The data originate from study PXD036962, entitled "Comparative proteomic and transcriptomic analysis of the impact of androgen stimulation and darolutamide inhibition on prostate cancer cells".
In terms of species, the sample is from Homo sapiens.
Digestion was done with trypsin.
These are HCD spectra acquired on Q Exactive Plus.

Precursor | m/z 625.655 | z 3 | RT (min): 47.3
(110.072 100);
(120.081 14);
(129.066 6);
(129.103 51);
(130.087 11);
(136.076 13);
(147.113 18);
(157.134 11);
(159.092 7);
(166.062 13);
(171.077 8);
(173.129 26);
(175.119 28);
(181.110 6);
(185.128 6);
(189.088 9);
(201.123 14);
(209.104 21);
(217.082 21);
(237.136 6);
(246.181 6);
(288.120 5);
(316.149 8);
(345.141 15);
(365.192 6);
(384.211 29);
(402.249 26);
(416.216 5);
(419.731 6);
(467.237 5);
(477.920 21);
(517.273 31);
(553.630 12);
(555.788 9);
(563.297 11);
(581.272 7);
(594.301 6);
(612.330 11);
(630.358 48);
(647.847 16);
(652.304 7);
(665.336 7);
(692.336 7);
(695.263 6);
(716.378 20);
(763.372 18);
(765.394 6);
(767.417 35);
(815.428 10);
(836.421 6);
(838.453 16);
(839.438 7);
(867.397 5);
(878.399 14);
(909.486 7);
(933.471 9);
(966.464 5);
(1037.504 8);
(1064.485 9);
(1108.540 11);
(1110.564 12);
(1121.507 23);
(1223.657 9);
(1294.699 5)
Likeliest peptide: TDAGVHALSNAAHLDVQR - firm, 99%
Mods: none | Elemental formula: C78H127N27O27 | Calculated mass: 1873.9395 Da | Bonds covered: 14 of 17 | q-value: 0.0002 | Source protein: tRNA pseudouridine synthase-like 1 (PUSL1, Q8N0Z8) | Position in protein: 65-82 | Taxon: Homo sapiens | Measured neutral mass: 1873.943 Da | Residues the ladder does not order: T1-D2, S9-N10, V16-Q17
Ions assigned:
* 175.119 = y1
* 402.249 = y3
* 517.273 = y4
* 630.358 = y5
* 767.417 = y6
* 384.211 = y6(2+)
* 838.453 = y7
* 419.731 = y7(2+)
* 909.486 = y8
* 1110.564 = y10
* 555.788 = y10(2+)
* 1223.657 = y11
* 612.330 = y11(2+)
* 1294.699 = y12
* 647.847 = y12(2+)
* 716.378 = y13(2+)
* 553.630 = y16(3+)
* 217.082 = b2
* 288.120 = b3
* 345.141 = b4
* 581.272 = b6
* 652.304 = b7
* 765.394 = b8
* 966.464 = b10
* 1037.504 = b11
* 1108.540 = b12
* 189.088 = a2
* 129.066 = internal AG
* 157.134 = internal AL-28
* 173.129 = internal LS-28
* 181.110 = internal HA-28
* 185.128 = internal AL
* 201.123 = internal LS
* 209.104 = internal HA
* 237.136 = internal VH
* 365.192 = internal AGVH
* 110.072 = H immonium